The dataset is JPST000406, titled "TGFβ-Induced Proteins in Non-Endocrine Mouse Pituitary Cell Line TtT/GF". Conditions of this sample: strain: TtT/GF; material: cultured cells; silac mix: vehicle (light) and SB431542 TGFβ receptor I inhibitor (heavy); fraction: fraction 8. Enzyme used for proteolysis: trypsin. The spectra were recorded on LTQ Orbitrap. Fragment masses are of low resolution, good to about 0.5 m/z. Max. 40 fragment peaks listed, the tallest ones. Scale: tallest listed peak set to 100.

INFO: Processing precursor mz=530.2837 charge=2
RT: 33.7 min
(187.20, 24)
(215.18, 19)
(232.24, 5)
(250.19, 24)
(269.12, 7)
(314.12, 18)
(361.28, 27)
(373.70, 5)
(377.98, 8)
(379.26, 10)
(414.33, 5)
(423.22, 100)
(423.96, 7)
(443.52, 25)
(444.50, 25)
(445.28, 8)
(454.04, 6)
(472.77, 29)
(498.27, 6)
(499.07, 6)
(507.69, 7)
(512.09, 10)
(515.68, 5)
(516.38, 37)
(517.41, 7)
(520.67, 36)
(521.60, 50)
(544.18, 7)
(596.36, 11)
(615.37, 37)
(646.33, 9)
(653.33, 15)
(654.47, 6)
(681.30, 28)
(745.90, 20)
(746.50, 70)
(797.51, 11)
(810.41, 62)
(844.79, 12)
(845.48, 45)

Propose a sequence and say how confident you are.
DVVMVHEPK(+6)
Reliability: 0.99

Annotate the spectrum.
mz,ion
423.22,y7++
746.50,y6
810.41,b7
521.60,prec-H2O++
845.48,y7
516.38,y4
615.37,y5
472.77,y8++
681.30,b6
361.28,y3-H2O
250.19,y2
187.20,a2
215.18,b2
314.12,b3
653.33,a6
379.26,y3
544.18,b5
517.41,y4 13C
498.27,y4-H2O
232.24,y2-H2O
414.33,y7-H2O++
373.70,y6++

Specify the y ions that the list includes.
y2, y3, y4, y5, y6, y7 and y8.

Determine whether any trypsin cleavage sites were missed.
Zero missed sites.

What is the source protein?
Kinesin-like protein KIF2A (Kif2a, P28740), residues 251 to 259.